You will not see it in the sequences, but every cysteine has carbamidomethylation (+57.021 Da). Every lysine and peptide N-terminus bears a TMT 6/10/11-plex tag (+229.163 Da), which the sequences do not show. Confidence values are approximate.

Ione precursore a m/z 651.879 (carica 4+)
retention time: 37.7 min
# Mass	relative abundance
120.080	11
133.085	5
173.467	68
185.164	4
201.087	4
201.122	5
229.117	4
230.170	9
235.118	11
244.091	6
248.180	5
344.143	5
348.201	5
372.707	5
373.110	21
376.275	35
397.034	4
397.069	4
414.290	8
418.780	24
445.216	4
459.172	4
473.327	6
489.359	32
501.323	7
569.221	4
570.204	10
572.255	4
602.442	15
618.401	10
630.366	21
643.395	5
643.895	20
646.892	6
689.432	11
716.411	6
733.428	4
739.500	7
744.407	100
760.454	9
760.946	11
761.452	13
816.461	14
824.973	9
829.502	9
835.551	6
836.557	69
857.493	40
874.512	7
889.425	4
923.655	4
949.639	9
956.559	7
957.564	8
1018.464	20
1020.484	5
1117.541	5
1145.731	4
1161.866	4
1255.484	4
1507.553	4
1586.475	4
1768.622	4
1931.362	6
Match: ALSENIVQDLDDLLPHILK
Chance of being right: 99%
Other contenders: none
Molecular formula: C112[13C]8H200N26[15N]2O35
Calculated monoisotopic mass: 2603.4940 Da
Bonds covered: 14 of 18
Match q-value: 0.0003
Protein: HECT-type E3 ubiquitin transferase (CTHT_0005350, G0RY44)
Protein's organism: Chaetomium thermophilum
Measured neutral mass: 2603.487 Da
Stretches of unproven order: A1-L2, D9-L10, D11-L13
Peak assignments: 201.122: int LS | 229.117: int DL | 230.170: cleaved tag | 235.118: int PH | 244.091: int EN | 344.143: int DLD | 348.201: int LPH | 376.275: y1+ | 414.290: b2+ | 418.780: y5++ | 459.172: int DLDD | 473.327: a3+ | 489.359: y2+ | 501.323: b3+ | 602.442: y3+ | 630.366: b4+ | 646.892: y9++ | 716.411: a5+ | 739.500: y4+ | 744.407: b5+ | 760.946: y11++ | 761.452: y11++ isotope | 816.461: y12-NH3++ | 824.973: y12++ | 829.502: a6+ | 836.557: y5+ | 857.493: b6+ | 874.512: y13++ | 949.639: y6+ | 956.559: b7+

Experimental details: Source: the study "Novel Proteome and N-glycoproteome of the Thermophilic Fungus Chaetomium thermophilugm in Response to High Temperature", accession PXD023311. The sample under study is from Thermochaetoides thermophila. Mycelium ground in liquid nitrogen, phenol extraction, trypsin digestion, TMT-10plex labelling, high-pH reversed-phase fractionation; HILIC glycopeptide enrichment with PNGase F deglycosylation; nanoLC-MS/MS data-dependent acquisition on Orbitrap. The sample: strain: CGMCC 3.17990; material: mycelium; medium: CCM medium; time: 3 days growth; temperature: 30, 50 and 55 °C mixed in one TMT set; fraction: 6. The protease here was trypsin. Fragment spectra were generated by HCD and measured on Q Exactive Plus.